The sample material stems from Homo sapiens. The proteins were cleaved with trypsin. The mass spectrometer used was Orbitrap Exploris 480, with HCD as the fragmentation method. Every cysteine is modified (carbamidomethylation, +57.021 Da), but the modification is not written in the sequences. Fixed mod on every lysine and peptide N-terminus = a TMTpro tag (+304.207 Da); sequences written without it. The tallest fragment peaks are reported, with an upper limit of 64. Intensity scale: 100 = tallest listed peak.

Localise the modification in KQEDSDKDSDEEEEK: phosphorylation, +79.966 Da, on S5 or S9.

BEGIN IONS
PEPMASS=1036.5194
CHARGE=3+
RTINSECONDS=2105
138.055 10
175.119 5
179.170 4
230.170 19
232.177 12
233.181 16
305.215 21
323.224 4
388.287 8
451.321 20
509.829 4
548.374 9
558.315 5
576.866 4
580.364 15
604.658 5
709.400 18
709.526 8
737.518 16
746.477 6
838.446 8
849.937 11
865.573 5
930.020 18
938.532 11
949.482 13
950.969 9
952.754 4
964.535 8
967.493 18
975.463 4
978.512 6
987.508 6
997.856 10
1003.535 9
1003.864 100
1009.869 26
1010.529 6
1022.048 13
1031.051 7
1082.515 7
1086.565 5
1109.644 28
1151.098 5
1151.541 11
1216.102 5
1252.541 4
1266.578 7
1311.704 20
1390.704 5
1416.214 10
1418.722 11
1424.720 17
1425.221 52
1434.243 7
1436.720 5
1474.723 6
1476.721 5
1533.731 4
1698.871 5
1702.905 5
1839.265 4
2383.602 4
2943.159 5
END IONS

The observation of b8²⁺ at 930.020 and b6 at 1311.704 is consistent with S9 and inconsistent with S5. Result: site S9, KQEDSDKDS(ph)DEEEEK.

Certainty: 99%
Peak assignments: 305.22 cleaved tag, 451.32 y1, 580.36 y2, 709.40 y3, 709.53 a1, 737.52 b1, 838.45 y4, 849.94 y9-H3PO4²⁺, 865.57 b2, 930.02 b8²⁺, 949.48 y5-H2O, 950.97 y11-H3PO4²⁺, 964.54 b9-H3PO4²⁺, 967.49 y5, 1003.86 p-H3PO4³⁺, 1022.05 b10-H3PO4²⁺, 1082.52 y6, 1086.57 b11-H3PO4²⁺, 1109.64 b4, 1151.10 b12-H3PO4²⁺, 1151.54 y7-H3PO4, 1266.58 y8-H3PO4, 1311.70 b6, 1698.87 y9-H3PO4